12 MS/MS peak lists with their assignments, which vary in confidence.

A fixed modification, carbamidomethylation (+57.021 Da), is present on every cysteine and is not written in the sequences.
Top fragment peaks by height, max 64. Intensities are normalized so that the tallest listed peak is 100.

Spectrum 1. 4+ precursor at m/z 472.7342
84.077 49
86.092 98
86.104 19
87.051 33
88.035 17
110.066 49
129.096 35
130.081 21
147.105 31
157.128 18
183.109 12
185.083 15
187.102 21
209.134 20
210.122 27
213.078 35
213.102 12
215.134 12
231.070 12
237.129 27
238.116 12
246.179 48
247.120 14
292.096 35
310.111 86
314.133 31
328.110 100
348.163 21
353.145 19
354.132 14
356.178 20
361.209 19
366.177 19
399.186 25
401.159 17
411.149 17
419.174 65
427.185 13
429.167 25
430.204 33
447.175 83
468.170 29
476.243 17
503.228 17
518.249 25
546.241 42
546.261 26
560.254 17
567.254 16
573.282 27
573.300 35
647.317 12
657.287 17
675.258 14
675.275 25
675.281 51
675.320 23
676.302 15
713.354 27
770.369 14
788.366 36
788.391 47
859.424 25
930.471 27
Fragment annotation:
246.18 y2
310.11 b3
314.13 internal TPD
328.11 internal PDD
361.21 y3
366.18 y7++
419.17 a4
429.17 b4-H2O
430.20 b8++
447.18 b4
476.24 y4
546.24 b5
573.28 y5
657.29 b6-H2O
675.28 b6
713.35 y7-H2O
770.37 b7-H2O
788.37 b7
Assignment: DGHHVELAANIGTPDDVK
Match probability: 99%
Explained intensity: 40%
Precursor neutral mass: 1886.908 Da
Residues the ladder does not order: D1-H3, A9-I11, G12-T13, V17-K18

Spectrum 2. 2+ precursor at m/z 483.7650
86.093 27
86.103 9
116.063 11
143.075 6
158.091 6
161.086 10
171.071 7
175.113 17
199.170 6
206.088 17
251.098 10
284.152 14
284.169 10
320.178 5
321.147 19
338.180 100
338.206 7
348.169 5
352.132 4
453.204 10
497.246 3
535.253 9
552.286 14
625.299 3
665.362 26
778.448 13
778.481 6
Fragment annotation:
158.09 y1-NH3
338.18 y2
453.20 y3
535.25 y4-NH3
552.29 y4
665.36 y5
778.45 y6
Assignment: STIIVDYR
Match probability: 99%
Explained intensity: 47%
Precursor neutral mass: 965.515 Da
Residues the ladder does not order: S1-T2, Y7-R8

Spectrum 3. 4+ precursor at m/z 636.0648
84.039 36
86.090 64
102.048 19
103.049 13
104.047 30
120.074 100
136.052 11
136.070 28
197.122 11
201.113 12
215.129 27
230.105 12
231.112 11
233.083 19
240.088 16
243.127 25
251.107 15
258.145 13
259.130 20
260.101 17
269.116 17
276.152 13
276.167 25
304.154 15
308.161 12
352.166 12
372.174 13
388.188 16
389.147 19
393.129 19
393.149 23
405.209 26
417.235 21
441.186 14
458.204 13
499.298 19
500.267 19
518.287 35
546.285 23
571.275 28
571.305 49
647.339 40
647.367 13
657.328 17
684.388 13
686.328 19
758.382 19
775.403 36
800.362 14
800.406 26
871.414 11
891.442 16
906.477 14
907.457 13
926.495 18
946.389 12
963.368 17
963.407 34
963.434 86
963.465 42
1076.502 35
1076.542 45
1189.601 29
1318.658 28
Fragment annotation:
260.10 b2-H2O
276.17 y2
372.17 internal EIE
388.19 y3-NH3
389.15 internal MQE
405.21 y3
458.20 internal REGD
518.29 y4
647.34 y5
686.33 b12-H2O++
758.38 y6-NH3
775.40 y6
946.39 b8-NH3
963.41 b8
1076.50 b9
1189.60 b10
Assignment: YNDIREGDILEAFVMQEIERT
Match probability: 90%
Explained intensity: 25%
Precursor neutral mass: 2540.230 Da
Residues the ladder does not order: Y1-D8, E11-M15, R20-T21

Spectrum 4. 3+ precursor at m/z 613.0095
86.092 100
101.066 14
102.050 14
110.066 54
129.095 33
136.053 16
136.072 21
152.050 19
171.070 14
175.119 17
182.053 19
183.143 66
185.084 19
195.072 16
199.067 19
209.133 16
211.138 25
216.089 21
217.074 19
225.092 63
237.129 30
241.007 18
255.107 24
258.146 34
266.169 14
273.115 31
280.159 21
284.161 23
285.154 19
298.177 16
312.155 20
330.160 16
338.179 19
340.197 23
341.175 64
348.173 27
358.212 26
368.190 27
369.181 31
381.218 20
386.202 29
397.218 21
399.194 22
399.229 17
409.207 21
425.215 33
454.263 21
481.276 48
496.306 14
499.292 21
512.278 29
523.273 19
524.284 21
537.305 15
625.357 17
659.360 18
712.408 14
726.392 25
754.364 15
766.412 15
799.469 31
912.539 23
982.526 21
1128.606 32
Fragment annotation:
255.11 b3-H2O
258.15 y2-H2O
273.12 b3
298.18 internal PIS
338.18 internal SLH
368.19 b4-H2O
369.18 b4-NH3
386.20 b4
425.22 internal SSLH
481.28 b5-H2O
499.29 b5
512.28 y4
625.36 y5
712.41 y6
1128.61 y10
Assignment: QSGIIPISELSSLHVEK
Match probability: 90%
Explained intensity: 25%
Precursor neutral mass: 1836.007 Da
Residues the ladder does not order: Q1-G3, P6-I7, S8-S11, H14-K17

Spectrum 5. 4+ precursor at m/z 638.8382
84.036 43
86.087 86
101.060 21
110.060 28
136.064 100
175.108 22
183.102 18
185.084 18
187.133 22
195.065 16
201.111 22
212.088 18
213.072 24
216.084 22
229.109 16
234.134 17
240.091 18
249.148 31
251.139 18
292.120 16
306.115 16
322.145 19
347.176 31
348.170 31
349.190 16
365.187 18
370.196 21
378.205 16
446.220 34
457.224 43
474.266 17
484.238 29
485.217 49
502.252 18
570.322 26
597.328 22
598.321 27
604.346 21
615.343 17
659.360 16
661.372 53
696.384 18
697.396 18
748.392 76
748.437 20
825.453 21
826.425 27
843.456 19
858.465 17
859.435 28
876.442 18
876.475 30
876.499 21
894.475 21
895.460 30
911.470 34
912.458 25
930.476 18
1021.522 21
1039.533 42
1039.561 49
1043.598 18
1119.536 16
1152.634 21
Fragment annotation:
183.10 b3++
347.18 b3-H2O
348.17 b3-NH3
349.19 b6-NH3++
365.19 b3
378.21 internal TIY
457.22 b8-NH3++
484.24 b4-H2O
485.22 b4-NH3
502.25 b4
597.33 b5-H2O
598.32 b5-NH3
604.35 y5
615.34 b5
661.37 y6
696.38 b6-H2O
697.40 b6-NH3
748.39 y7
825.45 b7-H2O
826.43 b7-NH3
843.46 b7
858.47 y8-H2O
859.44 y8-NH3
876.44 y8
894.48 b15-NH3++
911.47 y16-NH3++
912.46 b8-H2O
930.48 b8
1021.52 y9-H2O
1039.53 y9
Assignment: QVHHLVESLQQTIYQSGSQTLR
Match probability: 90%
Explained intensity: 47%
Precursor neutral mass: 2551.324 Da
Residues the ladder does not order: Q1-H3, V6-E7, L9-I13, S18-R22

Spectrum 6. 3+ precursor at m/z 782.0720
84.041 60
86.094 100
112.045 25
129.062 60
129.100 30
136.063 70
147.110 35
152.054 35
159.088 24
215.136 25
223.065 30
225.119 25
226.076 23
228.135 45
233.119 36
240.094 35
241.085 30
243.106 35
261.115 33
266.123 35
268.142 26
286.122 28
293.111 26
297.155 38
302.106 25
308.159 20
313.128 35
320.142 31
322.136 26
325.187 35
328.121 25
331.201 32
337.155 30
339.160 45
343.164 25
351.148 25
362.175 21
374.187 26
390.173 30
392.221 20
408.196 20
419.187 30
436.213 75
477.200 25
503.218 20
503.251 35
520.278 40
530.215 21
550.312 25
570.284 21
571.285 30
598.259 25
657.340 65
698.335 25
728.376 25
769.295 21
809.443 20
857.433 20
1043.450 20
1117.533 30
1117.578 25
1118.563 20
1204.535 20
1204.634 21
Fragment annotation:
241.09 b2-NH3
392.22 y4
503.25 y5-NH3
520.28 y5
657.34 y6
728.38 y7
857.43 y8
1117.53 y10
Assignment: EQLTLQNLSISPYEAHQGTSK
Match probability: 90%
Explained intensity: 13%
Precursor neutral mass: 2343.194 Da
Residues the ladder does not order: E1-S11, P12-Y13, G18-K21

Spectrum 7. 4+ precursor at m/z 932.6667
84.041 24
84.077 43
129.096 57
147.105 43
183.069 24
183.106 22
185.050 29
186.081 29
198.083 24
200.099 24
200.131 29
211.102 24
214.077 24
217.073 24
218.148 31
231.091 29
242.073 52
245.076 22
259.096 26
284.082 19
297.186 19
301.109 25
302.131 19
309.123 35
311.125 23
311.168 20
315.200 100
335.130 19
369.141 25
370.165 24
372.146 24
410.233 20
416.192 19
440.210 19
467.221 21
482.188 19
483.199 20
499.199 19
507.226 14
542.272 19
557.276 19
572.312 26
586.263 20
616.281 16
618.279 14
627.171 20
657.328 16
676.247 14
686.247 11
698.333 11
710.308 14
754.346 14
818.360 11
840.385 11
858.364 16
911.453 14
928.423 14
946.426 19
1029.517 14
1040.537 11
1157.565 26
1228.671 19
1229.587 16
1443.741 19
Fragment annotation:
218.15 y2
242.07 b3-H3PO4
315.20 y3
572.31 y5
1157.57 y10
Assignment: GS(+79.97)DESDDAKTEAQVQSTAEAGQDVAKEEQAQEPAK
Match probability: 20%
Next best: GSDESDDAKT(+79.97)EAQVQSTAEAGQDVAKEEQAQEPAK (10%); GSDES(+79.97)DDAKTEAQVQSTAEAGQDVAKEEQAQEPAK (10%); GSDESDDAKTEAQVQS(+79.97)TAEAGQDVAKEEQAQEPAK (10%)
These differ only in where the modification sits.
Precursor neutral mass: 3726.638 Da

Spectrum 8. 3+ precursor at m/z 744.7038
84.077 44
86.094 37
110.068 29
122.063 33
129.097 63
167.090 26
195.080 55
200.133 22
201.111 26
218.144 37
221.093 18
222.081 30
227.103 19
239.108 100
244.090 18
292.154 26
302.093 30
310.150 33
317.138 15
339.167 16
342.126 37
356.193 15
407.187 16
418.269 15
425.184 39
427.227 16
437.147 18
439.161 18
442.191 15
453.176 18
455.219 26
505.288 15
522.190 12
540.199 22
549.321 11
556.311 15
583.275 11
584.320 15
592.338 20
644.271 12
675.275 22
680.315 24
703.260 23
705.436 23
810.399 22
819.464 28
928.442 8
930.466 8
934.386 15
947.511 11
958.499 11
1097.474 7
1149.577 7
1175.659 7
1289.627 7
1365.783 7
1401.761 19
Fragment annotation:
86.09 L/I immonium
310.15 b3
407.19 b7-H2O++
418.27 y4
425.18 b4
522.19 b5-H2O
540.20 b5
592.34 y6
675.28 a6
703.26 b6
819.46 y8
947.51 y9
Assignment: THADDYKPEDLQNISSSIAK
Match probability: 90%
Explained intensity: 21%
Precursor neutral mass: 2231.090 Da
Residues the ladder does not order: T1-A3, K7-L11, N13-I14, S17-K20

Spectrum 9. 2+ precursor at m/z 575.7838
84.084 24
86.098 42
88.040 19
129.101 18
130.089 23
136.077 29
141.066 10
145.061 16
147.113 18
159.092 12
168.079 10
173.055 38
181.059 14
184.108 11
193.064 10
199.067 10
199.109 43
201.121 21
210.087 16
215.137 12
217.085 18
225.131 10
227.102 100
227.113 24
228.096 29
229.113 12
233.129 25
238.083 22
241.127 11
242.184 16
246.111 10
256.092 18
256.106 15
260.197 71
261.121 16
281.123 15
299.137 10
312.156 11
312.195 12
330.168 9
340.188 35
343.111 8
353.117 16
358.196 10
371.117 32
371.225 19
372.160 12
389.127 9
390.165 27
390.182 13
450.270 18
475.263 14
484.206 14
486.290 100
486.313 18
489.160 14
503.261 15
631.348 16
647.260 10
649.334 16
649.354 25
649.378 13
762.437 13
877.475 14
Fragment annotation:
86.10 L/I immonium
88.04 a1
129.10 y1-H2O
136.08 Y immonium
145.06 a2
147.11 y1
173.06 b2
242.18 y2-H2O
246.11 a3
256.09 b3-H2O
260.20 y2
312.16 internal TDL-H2O
330.17 internal TDL
340.19 internal PEI
371.12 b4-H2O
371.23 y3-H2O
389.13 b4
390.17 internal YPE
484.21 b5-H2O
486.29 y4
631.35 y5-H2O
647.26 b6-H2O
649.35 y5
762.44 y6
877.48 y7
Assignment: DGTDLYPEIK
Match probability: 99%
Explained intensity: 47%
Precursor neutral mass: 1149.553 Da
Residues the ladder does not order: D1-G2, P7-E8

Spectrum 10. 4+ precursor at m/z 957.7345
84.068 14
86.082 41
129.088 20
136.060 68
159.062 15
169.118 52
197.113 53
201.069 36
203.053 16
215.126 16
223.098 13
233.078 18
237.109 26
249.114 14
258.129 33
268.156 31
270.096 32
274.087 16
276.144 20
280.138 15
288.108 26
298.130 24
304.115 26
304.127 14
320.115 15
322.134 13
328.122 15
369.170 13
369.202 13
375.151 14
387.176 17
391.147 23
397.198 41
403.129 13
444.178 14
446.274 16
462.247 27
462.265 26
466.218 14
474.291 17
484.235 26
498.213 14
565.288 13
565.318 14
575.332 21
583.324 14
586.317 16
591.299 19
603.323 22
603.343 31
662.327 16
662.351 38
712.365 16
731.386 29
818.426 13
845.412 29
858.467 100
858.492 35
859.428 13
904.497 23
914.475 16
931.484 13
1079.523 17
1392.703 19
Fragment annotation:
462.25 y4
474.29 b4
575.33 a5
591.30 y5
603.32 b5
662.33 y6
731.39 b6
845.41 b7
858.47 y8
Assignment: RLGFEQNSM(+15.99)TYGTYASYSAVISDAELVPVAESVEK
Match probability: 60%
Precursor neutral mass: 3826.909 Da

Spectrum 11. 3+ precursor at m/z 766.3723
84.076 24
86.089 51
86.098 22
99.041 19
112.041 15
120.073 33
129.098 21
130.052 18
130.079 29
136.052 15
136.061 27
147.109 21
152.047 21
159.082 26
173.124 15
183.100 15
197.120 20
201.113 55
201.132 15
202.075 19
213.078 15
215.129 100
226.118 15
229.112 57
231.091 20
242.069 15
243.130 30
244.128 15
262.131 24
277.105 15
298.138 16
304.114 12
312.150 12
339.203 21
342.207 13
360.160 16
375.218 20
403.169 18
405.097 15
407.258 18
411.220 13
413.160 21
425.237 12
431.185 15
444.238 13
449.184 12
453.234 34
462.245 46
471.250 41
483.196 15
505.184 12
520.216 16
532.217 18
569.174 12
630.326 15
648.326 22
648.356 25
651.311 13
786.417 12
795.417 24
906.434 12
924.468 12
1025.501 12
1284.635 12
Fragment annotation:
86.10 L/I immonium
243.13 b2
244.13 y2-H2O
375.22 y3
444.24 y4-H2O
453.23 b4-H2O
471.25 b4
630.33 y5-H2O
648.33 y5
795.42 y6
906.43 y7-H2O
1025.50 y8
Assignment: EIIDLSDINSGDTEFWSLDK
Match probability: 90%
Explained intensity: 19%
Precursor neutral mass: 2296.095 Da
Residues the ladder does not order: E1-I2, I3-D4, L5-D12, T13-E14, W16-S17, L18-K20

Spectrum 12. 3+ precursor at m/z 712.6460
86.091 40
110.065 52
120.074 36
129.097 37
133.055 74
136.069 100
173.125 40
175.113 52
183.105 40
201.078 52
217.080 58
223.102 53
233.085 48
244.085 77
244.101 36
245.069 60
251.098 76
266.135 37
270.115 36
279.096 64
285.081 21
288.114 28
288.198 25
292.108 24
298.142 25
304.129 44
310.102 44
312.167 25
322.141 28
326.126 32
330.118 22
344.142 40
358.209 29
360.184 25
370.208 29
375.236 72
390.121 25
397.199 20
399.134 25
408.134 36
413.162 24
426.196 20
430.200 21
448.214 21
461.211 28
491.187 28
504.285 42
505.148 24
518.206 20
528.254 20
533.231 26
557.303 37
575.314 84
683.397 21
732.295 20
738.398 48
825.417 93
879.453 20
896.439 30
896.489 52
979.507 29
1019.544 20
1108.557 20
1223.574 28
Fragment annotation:
288.20 y2
358.21 y3-NH3
375.24 y3
504.29 y4
505.15 b4-NH3
557.30 y5-H2O
575.31 y5
732.30 b6-H2O
825.42 y7
896.44 y8
Assignment: DQYDEVVDEM(+15.99)ASYAESLR
Match probability: 90%
Explained intensity: 19%
Precursor neutral mass: 2134.916 Da
Residues the ladder does not order: D1-M10, S12-Y13, L17-R18

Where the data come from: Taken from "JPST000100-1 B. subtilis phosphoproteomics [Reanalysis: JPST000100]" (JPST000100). Biological source: Bacillus subtilis. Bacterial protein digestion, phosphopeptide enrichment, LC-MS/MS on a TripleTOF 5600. The digest was prepared with trypsin. Acquired on TripleTOF 5600.